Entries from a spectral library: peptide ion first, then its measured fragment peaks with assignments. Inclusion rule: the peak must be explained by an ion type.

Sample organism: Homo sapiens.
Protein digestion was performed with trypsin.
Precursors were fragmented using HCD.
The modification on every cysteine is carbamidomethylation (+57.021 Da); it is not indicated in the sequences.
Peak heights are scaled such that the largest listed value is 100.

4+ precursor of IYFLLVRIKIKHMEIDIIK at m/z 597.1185
110.072 [2] [immonium H]
120.081 [6] [immonium F]
129.103 [10] [y1-H2O]
130.087 [8] [y1-NH3]
136.076 [40] [immonium Y]
147.113 [14] [y1]
233.165 [5] [FL-CO internal]
249.161 [61] [a2]
260.198 [7] [y2]
261.160 [2] [FL internal]
277.156 [18] [b2]
283.145 [5] [YF-CO internal]
311.140 [3] [YF internal]
373.283 [8] [y3]
424.223 [4] [b3]
499.773 [18] [y8 2+]
563.819 [1] [y9 2+]
564.323 [2] [y9 2+ iso1]
601.391 [3] [y5]
617.058 [4] [y15 3+]
617.390 [8] [y15 3+ iso1]
654.752 [16] [y16 3+]
703.774 [100] [y17 3+]
730.437 [4] [y6]
758.129 [52] [y18 3+]
861.473 [8] [y7]
925.082 [4] [y15 2+]
981.619 [3] [y16 2+]
998.538 [8] [y8]
1007.095 [7] [b16 2+]
1063.644 [6] [b17 2+]
1064.141 [10] [b17 2+ iso1]
Probability correct: 99%